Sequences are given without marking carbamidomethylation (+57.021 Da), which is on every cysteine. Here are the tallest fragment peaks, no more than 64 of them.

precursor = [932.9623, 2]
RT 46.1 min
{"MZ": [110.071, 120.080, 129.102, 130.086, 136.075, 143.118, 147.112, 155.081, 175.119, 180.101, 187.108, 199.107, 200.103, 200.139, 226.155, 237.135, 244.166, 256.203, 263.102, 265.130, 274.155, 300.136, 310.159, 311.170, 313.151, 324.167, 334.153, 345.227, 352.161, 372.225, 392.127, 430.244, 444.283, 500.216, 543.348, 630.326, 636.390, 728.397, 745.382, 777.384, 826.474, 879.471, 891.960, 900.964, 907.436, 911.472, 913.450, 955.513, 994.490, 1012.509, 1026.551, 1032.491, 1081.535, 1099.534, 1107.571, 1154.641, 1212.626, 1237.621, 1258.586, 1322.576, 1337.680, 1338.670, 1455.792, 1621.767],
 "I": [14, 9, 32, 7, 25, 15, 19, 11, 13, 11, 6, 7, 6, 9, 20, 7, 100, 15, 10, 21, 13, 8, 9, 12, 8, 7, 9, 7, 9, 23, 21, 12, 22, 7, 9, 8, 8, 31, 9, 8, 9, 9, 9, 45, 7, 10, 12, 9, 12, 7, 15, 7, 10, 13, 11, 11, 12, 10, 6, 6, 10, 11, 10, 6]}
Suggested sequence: [+27.9949]-FSM[+15.9949]PGFKAEGPEVSLPK
Reliability: moderate, 65%
Alternative assignments: FS[+27.9949]M[+15.9949]PGFKAEGPEVSLPK (very weak, 25%); something else (very weak, 10%)
These differ only in where the modification sits.
Source protein: AHNAK nucleoprotein (Ahnak, E9Q616) | Neutral mass: 1863.910 Da
Identified fragments under the best match: imm(F) (120.080) | y1-H2O (129.102) | y1-NH3 (130.086) | y1 (147.112) | y2-H2O (226.155) | y2 (244.166) | b2 (263.102) | b3-H2O (392.127) | internal-PGFK (430.244) | y4 (444.283) | b5-CH4SO (500.216) | y5 (543.348) | internal-PGFKAE (630.326) | y14(2+) (728.397) | y8 (826.474) | prec-CH4SO(2+) (900.964) | y9 (955.513) | y10 (1026.551) | y11 (1154.641) | b12 (1322.576) | y14 (1455.792) | b15 (1621.767)

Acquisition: Sample source (organism): Mus musculus. The digesting enzyme was trypsin. The spectra come from Orbitrap Eclipse, and fragmentation was by HCD.